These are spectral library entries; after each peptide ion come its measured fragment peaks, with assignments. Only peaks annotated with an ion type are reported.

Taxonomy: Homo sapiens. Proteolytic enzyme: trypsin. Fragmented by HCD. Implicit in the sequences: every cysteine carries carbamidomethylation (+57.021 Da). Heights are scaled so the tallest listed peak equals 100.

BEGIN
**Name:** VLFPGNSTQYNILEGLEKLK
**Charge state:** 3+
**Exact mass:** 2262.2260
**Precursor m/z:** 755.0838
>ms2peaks
101.071 / 6% Imm-Q
102.055 / 5% Imm-E
120.081 / 84% Imm-F
127.086 / 4% int PG-28
129.102 / 58% y1-18
130.086 / 8% y1-17
136.076 / 40% Imm-Y
143.118 / 7% int GL-28
147.112 / 11% y1
155.081 / 13% int PG
171.113 / 4% int GL
185.165 / 100% a2
199.180 / 9% int IL-28
213.159 / 77% b2
215.138 / 7% int LE-28
217.133 / 6% int FP-28
227.175 / 5% int IL
230.113 / 4% int TQ
240.134 / 19% int EK-18
242.185 / 6% y2-18
243.133 / 8% int LE
245.126 / 3% int FP
258.145 / 5% int EK
260.196 / 9% y2
269.124 / 20% int PGN
278.112 / 8% int YN
300.154 / 10% int LEG
356.158 / 7% int PGNS
370.281 / 3% y3-18
371.229 / 4% int LEK
388.291 / 12% y3
399.739 / 3% y7-18^2
429.200 / 4% int EGLE
457.202 / 4% int PGNST
499.322 / 4% y4-18
517.335 / 8% y4
585.259 / 9% int PGNSTQ
630.416 / 4% y5
687.438 / 27% y6
798.470 / 7% y7-18
816.482 / 25% y7
929.568 / 29% y8
943.996 / 4% y17-17^2
952.505 / 11% y17^2
1042.647 / 5% y9
1156.690 / 9% y10
1319.759 / 9% y11
END
ID confidence: 99%

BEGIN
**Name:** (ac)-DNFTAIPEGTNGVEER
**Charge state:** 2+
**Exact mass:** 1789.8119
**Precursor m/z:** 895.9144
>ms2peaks
157.133 / 2% int AI-28
158.092 / 2% y1-17
159.077 / 2% int GT
173.092 / 3% int TA
175.119 / 14% y1
183.149 / 4% int IP-28
185.128 / 6% int AI
199.108 / 3% int PE-28
211.144 / 3% int IP
227.103 / 3% int PE
231.113 / 4% int FT-18
244.093 / 5% a2
249.123 / 2% int FT
254.077 / 6% b2-18
255.062 / 8% b2-17
272.088 / 39% b2
284.125 / 3% int PEG
304.163 / 5% y2
391.161 / 4% a3
419.156 / 14% b3
502.193 / 26% b4-18
520.205 / 5% b4
573.231 / 9% b5-18
589.290 / 2% y5
703.336 / 2% y6
861.407 / 8% y8
972.438 / 2% y9-18
990.449 / 4% y9
1069.491 / 6% y10-18
1070.479 / 7% b10-18
1087.501 / 100% y10
1200.583 / 9% y11
1201.587 / 10% y11 isotope
1271.623 / 7% y12
1372.670 / 5% y13
END
ID confidence: 99%